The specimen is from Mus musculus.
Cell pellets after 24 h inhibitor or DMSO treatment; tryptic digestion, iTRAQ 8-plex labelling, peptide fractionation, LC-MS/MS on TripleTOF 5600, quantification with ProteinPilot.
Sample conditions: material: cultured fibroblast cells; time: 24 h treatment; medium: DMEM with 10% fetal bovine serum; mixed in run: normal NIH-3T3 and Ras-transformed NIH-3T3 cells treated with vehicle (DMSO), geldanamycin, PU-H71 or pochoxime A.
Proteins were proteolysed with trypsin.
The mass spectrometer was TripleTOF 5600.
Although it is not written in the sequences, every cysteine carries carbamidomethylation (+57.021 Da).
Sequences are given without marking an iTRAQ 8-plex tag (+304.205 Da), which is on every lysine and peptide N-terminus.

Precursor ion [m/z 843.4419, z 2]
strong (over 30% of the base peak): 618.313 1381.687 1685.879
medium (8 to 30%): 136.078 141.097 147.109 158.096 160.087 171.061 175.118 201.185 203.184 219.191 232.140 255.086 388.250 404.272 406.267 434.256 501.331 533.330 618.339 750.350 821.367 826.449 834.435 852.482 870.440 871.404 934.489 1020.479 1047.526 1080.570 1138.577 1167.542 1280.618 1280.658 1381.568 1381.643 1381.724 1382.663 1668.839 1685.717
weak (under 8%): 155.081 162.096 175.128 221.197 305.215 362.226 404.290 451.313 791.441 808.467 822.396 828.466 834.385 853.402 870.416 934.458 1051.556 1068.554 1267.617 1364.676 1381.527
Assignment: TIFWTDSQLDR (99%)
PTMs: only the fixed ones
Elemental formula: C69[13C]7H116N19[15N]O23
Monoisotopic mass: 1684.8727 Da
Backbone bonds with an ion: 6 of 10
From protein: Nidogen-1 (Nid1, P10493)
Protein positions: 1032-1042
Organism: Mus musculus
Measured neutral mass: 1684.869 Da
Stretches of unproven order: T5-D6, S7-D10
Ions assigned:
- 618.313: y5
- 1167.542: y9
- 175.118: y1
- 1280.618: y10
- 834.435: p-H2O++
- 1020.479: y8
- 406.267: b1
- 501.331: b2-H2O
- 852.482: b4
- 834.385: y7
- 1068.554: b6